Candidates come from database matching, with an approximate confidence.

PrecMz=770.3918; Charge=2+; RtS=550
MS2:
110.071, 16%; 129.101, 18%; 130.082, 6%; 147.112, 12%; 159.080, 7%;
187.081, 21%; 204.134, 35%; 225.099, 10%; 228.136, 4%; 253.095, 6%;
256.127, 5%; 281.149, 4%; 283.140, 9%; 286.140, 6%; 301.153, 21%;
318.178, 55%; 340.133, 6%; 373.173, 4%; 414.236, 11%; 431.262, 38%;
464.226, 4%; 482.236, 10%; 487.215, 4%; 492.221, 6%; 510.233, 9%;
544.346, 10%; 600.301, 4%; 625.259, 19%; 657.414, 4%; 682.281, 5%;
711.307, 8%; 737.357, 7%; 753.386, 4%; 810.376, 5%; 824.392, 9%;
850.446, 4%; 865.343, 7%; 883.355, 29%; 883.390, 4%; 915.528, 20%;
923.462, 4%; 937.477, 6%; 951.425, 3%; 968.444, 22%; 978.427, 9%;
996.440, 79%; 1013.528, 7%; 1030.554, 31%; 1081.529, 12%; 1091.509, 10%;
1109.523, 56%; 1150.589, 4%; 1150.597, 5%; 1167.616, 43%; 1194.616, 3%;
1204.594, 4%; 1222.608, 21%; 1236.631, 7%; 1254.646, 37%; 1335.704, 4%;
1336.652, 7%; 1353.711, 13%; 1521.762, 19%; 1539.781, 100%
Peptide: GEVSHDGSNLIINGK [0.99]
Modified residues: none
Molecular formula: C64H106N20O24
Precursor mass error: +0.1 ppm
Intensity explained: 83%
Measured neutral mass: 1538.769 Da
Residues whose order the peaks leave open: G1-E2, S8-N9
What each peak is:
y1 147.11
y2 204.13
y3 318.18
y4 431.26
y5 544.35
y9 915.53
y10 1030.55
y11 1167.62
y12 1254.65
y13 1353.71
b3 286.14
b4 373.17
b5 510.23
b6 625.26
b7 682.28
b9 883.36
b10 996.44
b11 1109.52
b12 1222.61
b13 1336.65
y3-NH3 301.15
y4-NH3 414.24
y10-NH3 1013.53
y11-NH3 1150.59
y12-H2O 1236.63
y13-H2O 1335.70
b5-H2O 492.22
b9-H2O 865.34
b10-H2O 978.43
b11-H2O 1091.51
b12-H2O 1204.59
a5 482.24
a10 968.44
a11 1081.53
a12 1194.62
parent 1539.78
int SH 225.10
int NL 228.14
int HD 253.10
immonium H 110.07

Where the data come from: Proteolytic enzyme: trypsin.